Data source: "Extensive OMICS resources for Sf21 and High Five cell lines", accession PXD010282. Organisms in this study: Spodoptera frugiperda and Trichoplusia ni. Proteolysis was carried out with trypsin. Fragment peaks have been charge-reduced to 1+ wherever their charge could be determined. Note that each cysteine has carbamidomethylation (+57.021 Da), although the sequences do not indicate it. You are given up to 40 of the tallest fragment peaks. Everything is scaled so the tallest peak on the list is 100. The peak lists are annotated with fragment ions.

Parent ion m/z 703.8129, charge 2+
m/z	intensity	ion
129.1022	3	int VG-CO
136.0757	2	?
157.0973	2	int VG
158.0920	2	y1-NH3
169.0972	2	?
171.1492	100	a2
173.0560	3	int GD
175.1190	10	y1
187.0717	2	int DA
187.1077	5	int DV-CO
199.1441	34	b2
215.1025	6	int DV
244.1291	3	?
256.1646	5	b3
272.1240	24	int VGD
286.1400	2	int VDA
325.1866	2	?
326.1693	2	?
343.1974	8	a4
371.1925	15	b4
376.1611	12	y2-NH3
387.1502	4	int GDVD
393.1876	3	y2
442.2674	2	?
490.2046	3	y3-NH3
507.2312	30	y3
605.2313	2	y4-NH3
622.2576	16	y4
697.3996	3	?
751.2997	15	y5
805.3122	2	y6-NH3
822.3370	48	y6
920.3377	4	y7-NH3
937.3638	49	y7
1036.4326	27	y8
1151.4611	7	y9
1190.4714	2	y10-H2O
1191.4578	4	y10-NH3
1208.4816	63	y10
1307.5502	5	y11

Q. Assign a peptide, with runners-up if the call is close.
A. VVGDVDAEDNW[Dioxidation]R
Probability: 90%
Other possibilities: none close